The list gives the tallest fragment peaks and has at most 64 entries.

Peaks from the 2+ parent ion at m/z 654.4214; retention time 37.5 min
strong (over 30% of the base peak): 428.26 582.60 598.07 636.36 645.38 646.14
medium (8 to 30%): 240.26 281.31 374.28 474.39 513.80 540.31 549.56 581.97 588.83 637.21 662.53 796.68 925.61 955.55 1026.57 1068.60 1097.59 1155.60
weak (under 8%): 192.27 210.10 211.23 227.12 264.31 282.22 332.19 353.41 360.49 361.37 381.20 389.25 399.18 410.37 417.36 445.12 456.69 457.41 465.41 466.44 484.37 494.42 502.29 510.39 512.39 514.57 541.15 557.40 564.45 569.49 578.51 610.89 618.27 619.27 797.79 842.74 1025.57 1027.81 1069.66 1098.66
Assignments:
* 240.26 = y2 +SK(+6)
* 466.44 = y4 +LL
* 662.53 = y6 +PV
* 796.68 = y7 +K(+6)
* 925.61 = y8 +E
* 1026.57 = y9 +T
* 513.80 = y9(2+)
* 1097.59 = y10 +A
* 549.56 = y10(2+)
* 598.07 = y11(2+) +P
* 512.39 = b5
* 955.55 = b9
* 1068.60 = b10 +L
* 1155.60 = b11 +S
* 540.31 = y10-H2O(2+)
* 588.83 = y11-H2O(2+)
* 264.31 = b3-H2O
* 484.37 = a5
* 645.38 = prec-H2O(2+)
* 797.79 = y7 iso1
* 1069.66 = b10 iso1
* 1098.66 = y10 iso1
Assignment: LPATEK(+6)PVLLSK(+6)
Est. probability: 0.99
Modifications: a heavy SILAC label on K6 and a heavy SILAC label on K12; Theoretical neutral mass: 1306.8263 Da; Precursor error: +1.5 ppm; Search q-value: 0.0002; Protein's organism: Mus musculus; Neutral mass: 1306.828 Da; Residues whose order the peaks leave open: P7-V8

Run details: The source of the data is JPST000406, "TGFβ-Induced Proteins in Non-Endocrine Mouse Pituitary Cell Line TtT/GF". The sample comes from Mus musculus. Sample conditions: strain: TtT/GF; material: cultured cells; silac mix: vehicle (light) and SB431542 TGFβ receptor I inhibitor (heavy); fraction: fraction 22. Digestion of the proteins employed trypsin. Mass spectrometer: LTQ Orbitrap. Expect fragment mass errors of up to 0.5 m/z.